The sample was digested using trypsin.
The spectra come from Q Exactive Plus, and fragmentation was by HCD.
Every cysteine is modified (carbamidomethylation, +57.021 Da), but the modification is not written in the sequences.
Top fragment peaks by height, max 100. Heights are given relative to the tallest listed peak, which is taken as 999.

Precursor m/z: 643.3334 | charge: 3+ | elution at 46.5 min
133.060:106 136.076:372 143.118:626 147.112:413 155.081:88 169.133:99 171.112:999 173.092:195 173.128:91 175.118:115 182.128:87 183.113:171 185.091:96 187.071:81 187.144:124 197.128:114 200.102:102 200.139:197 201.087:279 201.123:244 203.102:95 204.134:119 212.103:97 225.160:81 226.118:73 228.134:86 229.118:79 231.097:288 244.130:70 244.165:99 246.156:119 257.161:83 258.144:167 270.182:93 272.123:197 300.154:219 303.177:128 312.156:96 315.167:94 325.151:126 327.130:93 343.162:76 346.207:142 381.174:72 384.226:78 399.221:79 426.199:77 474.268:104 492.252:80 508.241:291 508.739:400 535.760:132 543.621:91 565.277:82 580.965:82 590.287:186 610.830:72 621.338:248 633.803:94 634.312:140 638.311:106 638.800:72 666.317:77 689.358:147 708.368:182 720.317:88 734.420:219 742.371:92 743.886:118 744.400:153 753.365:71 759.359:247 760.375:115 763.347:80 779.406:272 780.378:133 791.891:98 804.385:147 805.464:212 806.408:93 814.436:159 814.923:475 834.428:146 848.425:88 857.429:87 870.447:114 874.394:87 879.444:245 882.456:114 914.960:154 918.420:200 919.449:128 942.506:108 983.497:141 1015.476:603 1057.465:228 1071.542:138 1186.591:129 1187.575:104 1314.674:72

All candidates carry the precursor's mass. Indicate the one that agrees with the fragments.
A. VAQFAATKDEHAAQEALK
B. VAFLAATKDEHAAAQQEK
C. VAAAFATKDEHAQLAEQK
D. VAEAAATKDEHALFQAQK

Option D. Matched b and y ions by option: 5 for A, 5 for B, 4 for C and 20 for D.

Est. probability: 99%
Peak assignments: 147.112 (y1); 346.207 (y3); 474.268 (y4); 621.338 (y5); 734.420 (y6); 805.464 (y7); 942.506 (y8); 1071.542 (y9); 1186.591 (y10); 1314.674 (y11); 708.368 (y12++); 743.886 (y13++); 779.406 (y14++); 814.923 (y15++); 879.444 (y16++); 914.960 (y17++); 171.112 (b2); 300.154 (b3); 857.429 (b9); 791.891 (b15++); 257.161 (y2-H2O); 258.144 (y2-NH3); 806.408 (y15-NH3++); 870.447 (y16-H2O++); 143.118 (a2); 226.118 (internal-AAT-H2O); 244.130 (internal-AAT); 272.123 (internal-AEA); 315.167 (internal-AAAT); 343.162 (internal-AEAA)